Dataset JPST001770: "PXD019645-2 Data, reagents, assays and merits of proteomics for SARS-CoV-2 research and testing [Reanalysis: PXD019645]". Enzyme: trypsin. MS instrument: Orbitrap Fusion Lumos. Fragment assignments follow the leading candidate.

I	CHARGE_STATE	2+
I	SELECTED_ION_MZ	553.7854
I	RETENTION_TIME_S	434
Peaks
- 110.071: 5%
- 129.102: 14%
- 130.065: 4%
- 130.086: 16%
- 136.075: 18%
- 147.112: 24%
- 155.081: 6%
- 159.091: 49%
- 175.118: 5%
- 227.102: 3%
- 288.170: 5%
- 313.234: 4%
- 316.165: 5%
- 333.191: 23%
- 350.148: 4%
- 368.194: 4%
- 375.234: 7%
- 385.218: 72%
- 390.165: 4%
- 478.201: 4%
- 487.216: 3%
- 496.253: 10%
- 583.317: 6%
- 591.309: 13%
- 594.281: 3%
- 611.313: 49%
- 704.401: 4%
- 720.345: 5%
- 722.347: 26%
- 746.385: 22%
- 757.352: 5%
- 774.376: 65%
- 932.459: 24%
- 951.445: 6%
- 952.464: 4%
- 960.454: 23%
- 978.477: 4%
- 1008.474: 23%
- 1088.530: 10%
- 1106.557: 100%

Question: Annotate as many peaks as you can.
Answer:
1106.557 precursor
385.218 b3
774.376 b6
159.091 imm W
611.313 b5
722.347 y5
932.459 a7
147.112 y1
333.191 y2
960.454 b7
746.385 a6
136.075 imm Y
130.086 y1-NH3
129.102 y1-H2O
496.253 y3
583.317 a5
316.165 y2-NH3
757.352 b6-NH3
390.165 int PEY
368.194 b3-NH3
350.148 int YW
227.102 int PE
594.281 b5-NH3

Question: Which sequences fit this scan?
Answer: RLDPEYWK, high